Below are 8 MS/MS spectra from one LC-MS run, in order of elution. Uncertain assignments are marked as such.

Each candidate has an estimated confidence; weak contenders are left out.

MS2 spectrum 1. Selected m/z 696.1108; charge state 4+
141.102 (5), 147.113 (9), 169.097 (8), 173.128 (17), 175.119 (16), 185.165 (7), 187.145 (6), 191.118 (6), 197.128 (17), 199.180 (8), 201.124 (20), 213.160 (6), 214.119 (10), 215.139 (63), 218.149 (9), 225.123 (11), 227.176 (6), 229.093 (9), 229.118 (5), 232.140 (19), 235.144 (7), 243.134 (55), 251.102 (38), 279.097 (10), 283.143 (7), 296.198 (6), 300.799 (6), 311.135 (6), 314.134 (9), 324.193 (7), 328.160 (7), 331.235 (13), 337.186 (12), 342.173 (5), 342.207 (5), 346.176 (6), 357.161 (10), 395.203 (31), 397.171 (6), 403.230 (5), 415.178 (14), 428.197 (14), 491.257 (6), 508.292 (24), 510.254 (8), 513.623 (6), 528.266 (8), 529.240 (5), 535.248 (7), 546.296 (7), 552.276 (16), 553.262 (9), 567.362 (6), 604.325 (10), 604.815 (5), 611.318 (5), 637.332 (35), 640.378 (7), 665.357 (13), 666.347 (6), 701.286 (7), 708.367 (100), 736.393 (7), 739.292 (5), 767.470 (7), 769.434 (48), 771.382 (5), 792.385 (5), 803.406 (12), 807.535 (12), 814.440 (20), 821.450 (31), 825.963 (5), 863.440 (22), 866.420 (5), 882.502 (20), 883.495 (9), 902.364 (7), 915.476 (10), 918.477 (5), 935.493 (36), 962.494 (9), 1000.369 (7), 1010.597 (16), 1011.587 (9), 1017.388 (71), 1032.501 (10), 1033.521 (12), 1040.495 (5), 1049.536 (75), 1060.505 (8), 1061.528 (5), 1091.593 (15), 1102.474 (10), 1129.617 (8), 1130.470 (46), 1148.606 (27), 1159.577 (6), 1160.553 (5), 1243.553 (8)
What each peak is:
* 147.113 = y1 +K
* 218.149 = y2 +A
* 331.235 = y3 +L
* 567.362 = y5 +HV
* 767.470 = y7 +TV
* 882.502 = y8 +N(+0.98)
* 1010.597 = y9 +K
* 769.434 = y14 2+
* 825.963 = y15 2+ +I
* 279.097 = b2 +DY
* 529.240 = b4 +LH
* 701.286 = b6 +GD
* 902.364 = b8 +NS
* 1017.388 = b9 +D
* 1130.470 = b10 +I
* 1243.553 = b11 +I
* 201.124 = y2-NH3
* 1000.369 = b9-NH3
* 251.102 = a2
* 1102.474 = a10
* 314.134 = int PTD
* 528.266 = int PTDTI
Best hit: DYLHGDNSDIIPTDTIKN(+0.98)TVHVLAK via the M+1 peak [probable, 90%]
Species: Rattus norvegicus

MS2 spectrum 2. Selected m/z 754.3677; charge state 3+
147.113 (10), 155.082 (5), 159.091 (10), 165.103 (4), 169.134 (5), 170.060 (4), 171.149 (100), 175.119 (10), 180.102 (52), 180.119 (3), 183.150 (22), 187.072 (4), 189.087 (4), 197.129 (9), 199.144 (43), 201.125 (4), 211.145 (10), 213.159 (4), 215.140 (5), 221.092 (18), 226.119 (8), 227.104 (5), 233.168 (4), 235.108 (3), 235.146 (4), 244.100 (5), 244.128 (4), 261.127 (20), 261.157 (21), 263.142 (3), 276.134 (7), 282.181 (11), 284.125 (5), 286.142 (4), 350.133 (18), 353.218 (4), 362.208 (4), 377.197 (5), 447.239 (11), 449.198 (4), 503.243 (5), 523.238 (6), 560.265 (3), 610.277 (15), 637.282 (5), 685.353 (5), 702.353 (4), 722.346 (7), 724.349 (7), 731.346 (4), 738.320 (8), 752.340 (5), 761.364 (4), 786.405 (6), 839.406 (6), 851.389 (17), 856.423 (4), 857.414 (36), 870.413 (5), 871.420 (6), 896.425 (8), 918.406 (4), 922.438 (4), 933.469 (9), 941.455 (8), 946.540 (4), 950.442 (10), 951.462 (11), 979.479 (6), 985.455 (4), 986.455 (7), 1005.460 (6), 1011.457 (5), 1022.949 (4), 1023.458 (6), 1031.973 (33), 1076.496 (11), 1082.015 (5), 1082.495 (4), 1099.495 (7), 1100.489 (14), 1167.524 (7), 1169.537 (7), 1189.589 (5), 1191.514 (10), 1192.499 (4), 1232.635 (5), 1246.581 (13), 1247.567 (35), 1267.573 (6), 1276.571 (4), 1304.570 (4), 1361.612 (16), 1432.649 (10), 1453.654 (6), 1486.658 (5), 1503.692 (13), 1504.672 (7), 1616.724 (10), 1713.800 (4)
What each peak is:
* 147.113 = y1 +K
* 261.157 = y2 +N
* 447.239 = y3 +W
* 839.406 = y6 +TQY
* 896.425 = y7 +G
* 1191.514 = y10 +GTD(+21.98)
* 1304.570 = y11 +L
* 1361.612 = y12 +G
* 1432.649 = y13 +A
* 1503.692 = y14 +A
* 752.340 = y14 2+
* 1713.800 = y16 +PI
* 857.414 = y16 2+
* 950.442 = y18 2+ +GE
* 1031.973 = y19 2+ +Y
* 199.144 = b2 +VV
* 362.208 = b3 +Y
* 244.128 = y2-NH3
* 1486.658 = y14-NH3
* 941.455 = y18-H2O 2+
* 1023.458 = y19-NH3 2+
* 171.149 = a2
* 282.181 = int PIA
* 284.125 = int GEP
* 350.133 = int YGE
* 353.218 = int PIAA
* 159.091 = imm(W)
Best hit: VVYGEPIAAGLGTDGTQYWNK plus a sodium ion in place of a proton (+21.982 Da), site not determined [probable, 90%]
Species: Rattus norvegicus

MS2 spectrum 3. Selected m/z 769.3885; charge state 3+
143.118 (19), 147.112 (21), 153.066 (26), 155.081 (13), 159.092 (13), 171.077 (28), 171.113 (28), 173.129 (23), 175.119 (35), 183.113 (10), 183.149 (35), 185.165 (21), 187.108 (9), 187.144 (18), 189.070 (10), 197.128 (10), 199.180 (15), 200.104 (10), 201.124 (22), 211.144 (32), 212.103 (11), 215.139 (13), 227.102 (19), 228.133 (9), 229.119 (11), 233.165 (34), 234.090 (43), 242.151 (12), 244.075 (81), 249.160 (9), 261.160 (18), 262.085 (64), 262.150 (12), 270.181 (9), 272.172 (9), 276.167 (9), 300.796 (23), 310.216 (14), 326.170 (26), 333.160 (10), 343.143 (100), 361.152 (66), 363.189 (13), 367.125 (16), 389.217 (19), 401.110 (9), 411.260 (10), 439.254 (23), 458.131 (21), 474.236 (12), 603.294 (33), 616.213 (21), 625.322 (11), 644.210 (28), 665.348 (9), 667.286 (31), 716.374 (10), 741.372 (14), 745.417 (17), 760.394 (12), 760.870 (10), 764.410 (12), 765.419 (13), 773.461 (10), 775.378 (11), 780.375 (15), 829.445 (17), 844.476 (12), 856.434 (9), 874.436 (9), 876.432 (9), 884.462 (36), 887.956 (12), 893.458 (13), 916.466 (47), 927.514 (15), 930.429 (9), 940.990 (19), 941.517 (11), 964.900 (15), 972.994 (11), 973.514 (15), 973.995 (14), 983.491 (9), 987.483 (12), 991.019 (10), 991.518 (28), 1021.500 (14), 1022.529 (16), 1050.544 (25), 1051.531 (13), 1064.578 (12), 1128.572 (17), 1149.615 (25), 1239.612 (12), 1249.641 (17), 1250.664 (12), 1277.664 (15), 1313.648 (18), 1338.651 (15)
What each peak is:
* 175.119 = y1 +R
* 262.150 = y2 +S
* 745.417 = y6
* 844.476 = y7 +V
* 991.518 = y8 +M(+15.99)
* 1128.572 = y9 +H
* 1313.648 = y11 +GQ
* 887.956 = y16 2+
* 916.466 = y17 2+ +G
* 972.994 = y18 2+ +I
* 1022.529 = y19 2+ +V
* 262.085 = b2 +C(+57.02)T
* 361.152 = b3 +V
* 474.236 = b4 +I
* 973.514 = y8-H2O
* 1064.578 = y9-CH4SO
* 1239.612 = y10-NH3
* 884.462 = y17-CH4SO 2+
* 244.075 = b2-H2O
* 343.143 = b3-H2O
* 234.090 = a2
* 333.160 = a3
* 228.133 = int IGG
* 270.181 = int VIG
Best hit: C(+57.02)TVIGGSGFLGQHM(+15.99)VEQLLSR via the M+1 peak [confident, 99%]
Species: Rattus norvegicus

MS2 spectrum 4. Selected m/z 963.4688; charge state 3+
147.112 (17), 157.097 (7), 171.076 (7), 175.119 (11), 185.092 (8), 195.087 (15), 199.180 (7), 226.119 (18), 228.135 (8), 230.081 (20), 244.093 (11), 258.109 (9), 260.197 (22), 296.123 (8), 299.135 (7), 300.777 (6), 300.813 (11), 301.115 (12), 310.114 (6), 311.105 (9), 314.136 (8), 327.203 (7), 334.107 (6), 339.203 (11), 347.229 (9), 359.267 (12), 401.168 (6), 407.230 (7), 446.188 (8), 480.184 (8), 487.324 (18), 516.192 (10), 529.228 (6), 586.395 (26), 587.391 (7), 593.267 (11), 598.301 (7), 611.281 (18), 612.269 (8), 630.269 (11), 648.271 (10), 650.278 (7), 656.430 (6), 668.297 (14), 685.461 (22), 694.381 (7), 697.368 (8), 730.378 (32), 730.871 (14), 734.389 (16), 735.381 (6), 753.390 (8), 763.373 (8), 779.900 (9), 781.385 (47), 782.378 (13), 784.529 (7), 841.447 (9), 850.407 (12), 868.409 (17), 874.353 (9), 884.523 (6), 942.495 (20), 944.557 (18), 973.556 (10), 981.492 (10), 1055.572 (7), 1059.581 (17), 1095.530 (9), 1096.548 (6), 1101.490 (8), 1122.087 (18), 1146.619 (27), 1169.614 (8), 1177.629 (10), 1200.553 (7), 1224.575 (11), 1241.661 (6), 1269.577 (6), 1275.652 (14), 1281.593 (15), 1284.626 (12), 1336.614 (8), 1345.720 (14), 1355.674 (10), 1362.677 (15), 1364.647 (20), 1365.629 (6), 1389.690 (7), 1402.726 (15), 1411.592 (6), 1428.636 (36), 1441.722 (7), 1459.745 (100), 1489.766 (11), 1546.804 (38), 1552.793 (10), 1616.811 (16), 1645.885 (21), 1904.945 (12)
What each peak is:
* 147.112 = y1 +K
* 260.197 = y2 +L
* 359.267 = y3 +V
* 487.324 = y4 +Q
* 586.395 = y5 +V
* 685.461 = y6 +V
* 784.529 = y7 +V
* 944.557 = y8 +C(+57.02)
* 1059.581 = y9 +D
* 1146.619 = y10 +S
* 1275.652 = y11 +E
* 1362.677 = y12 +S
* 1459.745 = y13 +P
* 730.378 = y13 2+
* 195.087 = b2 +GH
* 310.114 = b3 +D
* 611.281 = b6 +STL
* 668.297 = b7 +G
* 781.385 = b8 +L
* 868.409 = b9 +S
* 981.492 = b10 +L
* 1095.530 = b11 +N
* 1224.575 = b12 +E
* 1281.593 = b13 +G
* 1428.636 = b14 +M(+15.99)
* 1441.722 = y13-H2O
* 480.184 = b5-H2O
* 593.267 = b6-H2O
* 650.278 = b7-H2O
* 763.373 = b8-H2O
* 850.407 = b9-H2O
* 1364.647 = b14-CH4SO
* 1411.592 = b14-NH3
* 753.390 = a8
* 157.097 = int PS-CO
* 185.092 = int PS
* 228.135 = int LN
* 244.093 = int NE
* 296.123 = int PSE-H2O
* 301.115 = int NEG
* 314.136 = int PSE
* 327.203 = int VVQ
* 334.107 = int EGM(+15.99)
* 401.168 = int PSES
* 516.192 = int PSESD
Best hit: GHDSTLGLSLNEGM(+15.99)PSESDC(+57.02)VVVQVLK via the M+1 peak [confident, 99%]
Species: Rattus norvegicus

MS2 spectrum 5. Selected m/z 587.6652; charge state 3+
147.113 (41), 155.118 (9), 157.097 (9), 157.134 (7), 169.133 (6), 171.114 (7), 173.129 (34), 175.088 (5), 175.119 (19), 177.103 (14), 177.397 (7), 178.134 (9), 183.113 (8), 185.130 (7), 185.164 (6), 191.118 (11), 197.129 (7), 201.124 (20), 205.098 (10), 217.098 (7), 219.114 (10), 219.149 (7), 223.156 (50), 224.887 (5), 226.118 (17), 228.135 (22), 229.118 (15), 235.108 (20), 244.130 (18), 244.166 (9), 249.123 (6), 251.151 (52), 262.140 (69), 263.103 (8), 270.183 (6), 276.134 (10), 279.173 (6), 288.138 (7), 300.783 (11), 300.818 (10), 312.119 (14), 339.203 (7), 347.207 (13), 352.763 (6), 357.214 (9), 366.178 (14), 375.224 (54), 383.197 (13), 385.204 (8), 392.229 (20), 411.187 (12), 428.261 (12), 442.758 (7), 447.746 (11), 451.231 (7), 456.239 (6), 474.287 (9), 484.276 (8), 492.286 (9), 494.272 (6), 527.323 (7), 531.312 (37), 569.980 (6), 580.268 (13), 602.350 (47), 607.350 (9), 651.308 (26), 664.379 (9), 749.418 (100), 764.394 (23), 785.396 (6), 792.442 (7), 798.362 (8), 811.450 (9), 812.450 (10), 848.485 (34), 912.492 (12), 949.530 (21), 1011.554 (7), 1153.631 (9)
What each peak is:
* 147.113 = y1 +K
* 262.140 = y2 +D
* 375.224 = y3 +L
* 474.287 = y4 +V
* 531.312 = y5 +G
* 602.350 = y6 +A
* 749.418 = y7 +F
* 848.485 = y8 +V
* 949.530 = y9 +T
* 1153.631 = y11 +GF
* 251.151 = b2 +HL
* 366.178 = b3 +D
* 494.272 = b4 +K
* 607.350 = b5 +L
* 664.379 = b6 +G
* 811.450 = b7 +F
* 912.492 = b8 +T
* 1011.554 = b9 +V
* 244.130 = y2-H2O
* 357.214 = y3-H2O
* 447.746 = b8-H2O 2+
* 223.156 = a2
* 157.097 = int GV
* 171.114 = int LG
* 173.129 = int TV-CO
* 177.103 = int GF-CO
* 183.113 = int TV-H2O
* 191.118 = int FA-CO
* 201.124 = int TV
* 205.098 = int GF
* 219.114 = int FA
* 228.135 = int AGV
* 229.118 = int LD
* 249.123 = int FT
* 270.183 = int GVL
* 276.134 = int FAG
* 812.450 = b7 iso1
Best hit: HLDKLGFTVFAGVLDK via the M+1 peak [confident, 99%]
Species: Rattus norvegicus

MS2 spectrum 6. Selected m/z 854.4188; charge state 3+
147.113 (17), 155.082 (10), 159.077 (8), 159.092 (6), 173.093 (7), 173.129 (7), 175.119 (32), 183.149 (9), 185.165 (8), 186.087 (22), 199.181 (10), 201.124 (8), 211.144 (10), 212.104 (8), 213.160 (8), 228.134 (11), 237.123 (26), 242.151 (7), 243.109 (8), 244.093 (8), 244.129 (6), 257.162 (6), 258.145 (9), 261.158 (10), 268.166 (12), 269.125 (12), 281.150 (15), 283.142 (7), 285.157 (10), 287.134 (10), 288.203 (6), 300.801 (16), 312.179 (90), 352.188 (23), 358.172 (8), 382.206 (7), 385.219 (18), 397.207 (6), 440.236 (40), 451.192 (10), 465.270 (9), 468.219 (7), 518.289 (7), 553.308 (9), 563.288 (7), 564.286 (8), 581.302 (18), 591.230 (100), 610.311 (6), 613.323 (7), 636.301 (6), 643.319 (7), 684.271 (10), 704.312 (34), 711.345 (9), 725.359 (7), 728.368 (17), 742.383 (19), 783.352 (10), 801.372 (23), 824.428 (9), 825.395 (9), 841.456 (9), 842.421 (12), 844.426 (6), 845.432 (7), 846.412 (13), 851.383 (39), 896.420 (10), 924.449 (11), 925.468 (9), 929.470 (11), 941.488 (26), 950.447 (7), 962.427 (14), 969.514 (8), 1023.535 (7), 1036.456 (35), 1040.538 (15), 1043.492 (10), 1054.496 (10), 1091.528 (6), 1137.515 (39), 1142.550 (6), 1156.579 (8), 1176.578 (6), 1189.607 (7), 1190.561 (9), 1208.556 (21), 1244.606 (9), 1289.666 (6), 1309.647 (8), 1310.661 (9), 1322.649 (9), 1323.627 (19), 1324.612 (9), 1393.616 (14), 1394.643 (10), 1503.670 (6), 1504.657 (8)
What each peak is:
* 175.119 = y1 +R
* 312.179 = y2 +H
* 440.236 = y3 +Q
* 591.230 = y4 +C(+47.98)
* 704.312 = y5 +L
* 851.383 = y6 +F
* 1036.456 = y8 +GQ
* 1137.515 = y9 +T
* 1208.556 = y10 +A
* 1393.616 = y13 +GGA
* 468.219 = b6
* 581.302 = b7 +L
* 728.368 = b8 +F
* 842.421 = b9 +N
* 941.488 = b10 +V
* 1040.538 = b11 +V
* 962.427 = y7-NH3
* 1503.670 = y14-H2O
* 1504.657 = y14-NH3
* 451.192 = b6-NH3
* 563.288 = b7-H2O
* 564.286 = b7-NH3
* 711.345 = b8-NH3
* 825.395 = b9-NH3
* 924.449 = b10-NH3
* 1023.535 = b11-NH3
* 553.308 = a7
* 155.082 = int AT-H2O
* 159.077 = int TG
* 173.093 = int AT
* 186.087 = int QG
* 212.104 = int PN
* 228.134 = int VQ
* 243.109 = int QGG
* 244.129 = int AAT
* 261.158 = int LF
* 269.125 = int PNG
* 283.142 = int APN
* 285.157 = int NGL
* 287.134 = int TGQ
* 358.172 = int ATGQ
* 382.206 = int PNGL
* 643.319 = int PNGLFN
Best hit: AGAPNGLFNVVQGGAATGQFLC(+47.98)QHR [probable, 90%]
Precursor error: +4.1 ppm; Species: Rattus norvegicus

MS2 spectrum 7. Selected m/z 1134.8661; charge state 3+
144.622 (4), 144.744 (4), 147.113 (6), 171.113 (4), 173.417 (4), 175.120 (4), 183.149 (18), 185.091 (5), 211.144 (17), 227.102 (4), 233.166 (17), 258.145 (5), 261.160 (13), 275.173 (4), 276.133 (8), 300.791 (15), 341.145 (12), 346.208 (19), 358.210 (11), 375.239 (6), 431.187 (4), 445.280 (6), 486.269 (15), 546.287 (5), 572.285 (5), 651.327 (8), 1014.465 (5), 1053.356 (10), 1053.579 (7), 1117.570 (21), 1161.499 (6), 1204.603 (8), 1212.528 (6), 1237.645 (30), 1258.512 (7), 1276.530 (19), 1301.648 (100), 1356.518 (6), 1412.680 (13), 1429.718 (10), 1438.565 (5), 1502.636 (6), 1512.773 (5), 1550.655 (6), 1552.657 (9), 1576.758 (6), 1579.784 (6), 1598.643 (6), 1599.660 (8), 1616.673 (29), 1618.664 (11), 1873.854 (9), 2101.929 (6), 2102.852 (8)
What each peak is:
* 147.113 = y1 +K
* 275.173 = y2 +Q
* 346.208 = y3 +A
* 445.280 = y4 +V
* 1117.570 = y10
* 1204.603 = y11 +S
* 1301.648 = y12 +P
* 651.327 = y12 2+
* 1429.718 = y13 +Q
* 1576.758 = y14 +F
* 261.160 = b2 +FI
* 546.287 = b5 +LDG
* 1161.499 = b9
* 1276.530 = b10 +D
* 1502.636 = b12 +PE
* 1616.673 = b13 +N
* 2101.929 = b17
* 258.145 = y2-NH3
* 1237.645 = y12-CH4SO
* 1412.680 = y13-NH3
* 1512.773 = y14-CH4SO
* 1258.512 = b10-H2O
* 1598.643 = b13-H2O
* 1599.660 = b13-NH3
* 233.166 = a2
* 171.113 = int VA
* 183.149 = int PL-CO
* 185.091 = int PS
* 211.144 = int PL
* 227.102 = int PE
* 276.133 = int FQ
* 341.145 = int PEN
* 358.210 = int PLF
* 486.269 = int PLFQ
Best hit: FILDGW(+31.99)HEMDPENPLFQPSPSM(+15.99)NNLVAQK [likely, 65%]; FILDGWHEM(+31.99)DPENPLFQPSPSM(+15.99)NNLVAQK [unlikely, 20%]

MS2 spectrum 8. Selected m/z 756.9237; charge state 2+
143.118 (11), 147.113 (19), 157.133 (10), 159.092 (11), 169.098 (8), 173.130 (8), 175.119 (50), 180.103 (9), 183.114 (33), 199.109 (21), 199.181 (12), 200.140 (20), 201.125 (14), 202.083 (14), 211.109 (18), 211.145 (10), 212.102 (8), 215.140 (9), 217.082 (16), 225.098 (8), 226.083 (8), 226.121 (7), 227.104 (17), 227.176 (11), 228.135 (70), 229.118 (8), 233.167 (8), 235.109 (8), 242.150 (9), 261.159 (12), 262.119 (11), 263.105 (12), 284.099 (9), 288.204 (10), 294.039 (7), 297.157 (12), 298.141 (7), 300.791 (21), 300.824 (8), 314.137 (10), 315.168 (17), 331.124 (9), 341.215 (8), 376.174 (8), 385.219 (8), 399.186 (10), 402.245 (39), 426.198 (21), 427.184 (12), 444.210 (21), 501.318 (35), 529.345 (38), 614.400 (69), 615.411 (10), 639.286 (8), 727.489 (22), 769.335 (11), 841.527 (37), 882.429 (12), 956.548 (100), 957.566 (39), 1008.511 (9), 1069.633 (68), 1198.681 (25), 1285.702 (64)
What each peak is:
* 175.119 = y1 +R
* 288.204 = y2 +L
* 402.245 = y3 +N
* 501.318 = y4 +V
* 614.400 = y5 +L
* 727.489 = y6 +I
* 841.527 = y7 +N
* 956.548 = y8 +D
* 1069.633 = y9 +I
* 1198.681 = y10 +E
* 1285.702 = y11 +S
* 228.135 = b2 +LN
* 315.168 = b3 +S
* 444.210 = b4 +E
* 385.219 = y3-NH3
* 211.109 = b2-NH3
* 297.157 = b3-H2O
* 298.141 = b3-NH3
* 426.198 = b4-H2O
* 427.184 = b4-NH3
* 769.335 = b7-NH3
* 882.429 = b8-NH3
* 200.140 = a2
* 199.181 = int IL-CO
* 201.125 = int ID-CO
* 202.083 = int NS
* 217.082 = int SE
* 227.176 = int IL
* 229.118 = int ID
* 331.124 = int NSE
Best hit: LNSEIDNILVNLR [confident, 99%]
Precursor error: +1.4 ppm; Species: Rattus norvegicus; Termini: one end was not made by the enzyme

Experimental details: In terms of species, the sample is from Rattus norvegicus. Experimental condition: strain: Sprague-Dawley; material: liver; treatment: none (standard diet alone); dose: 0 mg/kg body weight; medium: standard diet; time: 12 weeks. The proteins had been digested by trypsin. The spectra come from Q Exactive, and fragmentation was by HCD.